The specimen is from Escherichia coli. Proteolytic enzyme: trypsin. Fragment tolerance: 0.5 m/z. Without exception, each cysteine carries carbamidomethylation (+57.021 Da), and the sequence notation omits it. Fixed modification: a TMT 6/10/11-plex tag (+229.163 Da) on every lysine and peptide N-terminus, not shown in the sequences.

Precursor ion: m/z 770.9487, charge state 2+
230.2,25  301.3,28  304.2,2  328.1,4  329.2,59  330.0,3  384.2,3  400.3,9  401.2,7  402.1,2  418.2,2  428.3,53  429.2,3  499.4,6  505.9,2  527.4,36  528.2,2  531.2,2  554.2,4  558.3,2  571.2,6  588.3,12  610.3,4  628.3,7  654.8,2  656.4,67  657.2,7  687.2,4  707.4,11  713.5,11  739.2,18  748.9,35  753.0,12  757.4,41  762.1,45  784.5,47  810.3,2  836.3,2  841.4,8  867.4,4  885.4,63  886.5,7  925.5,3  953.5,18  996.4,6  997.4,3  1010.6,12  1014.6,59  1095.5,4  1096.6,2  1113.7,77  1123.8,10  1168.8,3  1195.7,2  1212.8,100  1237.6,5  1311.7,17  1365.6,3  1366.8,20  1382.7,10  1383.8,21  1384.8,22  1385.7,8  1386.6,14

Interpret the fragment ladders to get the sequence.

The precursor ion (m/z 770.9487, charge 2+) has a neutral mass of 1539.883 Da.

y ladder from the C-terminus, baseline water + proton = 19.018:
y2 304.2: +285.2 = tentatively E + R, or V + W, order unknown
y3 418.2: +114.0 = N
y4 531.2: +113.0 = L/I
y5 588.3: +57.1 = G
y7 784.5: +196.2 = tentatively P + V, order unknown
y8 885.4: +100.9 = T
y9 1014.6: +129.2 = E
y10 1113.7: +99.1 = V
y11 1212.8: +99.1 = V
Mass difference, last y ion to MH+: 328.1 = V with the terminal +229.16

Beginning at a proton (1.007), read the b ions from the N-terminus:
b1 329.2: +328.2 = V with the terminal +229.16
b2 428.3: +99.1 = V
b3 527.4: +99.1 = V
b4 656.4: +129.0 = E
b5 757.4: +101.0 = T
b7 953.5: +196.1 = tentatively P + V, order unknown
b8 1010.6: +57.1 = G
b9 1123.8: +113.2 = L/I
b10 1237.6: +113.8 = N
b11 1366.8: +129.2 = E
MH+ less water exceeds the last b ion by 156.1, corresponding to R

Together the steps give VVVET<gap 196.1>GLNER, with each open stretch written as its mass. Mass does not tell L from I, so L stands for either.

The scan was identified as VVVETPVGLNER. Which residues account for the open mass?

196.1 = PV (calculated 196.121)
Whole peptide: calculated 1539.882 Da, measured 1539.883.

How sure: confident, 99%
Assigned peaks:
1212.8	y11
1113.7	y10
656.4	b4
885.4	y8
1014.6	y9
329.2	b1
428.3	b2
784.5	y7
762.1	p-H2O++
757.4	b5
527.4	b3
301.3	a1
1366.8	b11
953.5	b7
588.3	y5
1010.6	b8
1123.8	b9
400.3	a2
886.5	y8 iso1
657.2	b4 iso1
628.3	a4
571.2	y5-NH3
499.4	a3
1237.6	b10
1095.5	y10-H2O
429.2	b2 iso1
531.2	y4
1195.7	y11-NH3
418.2	y3
528.2	b3 iso1
304.2	y2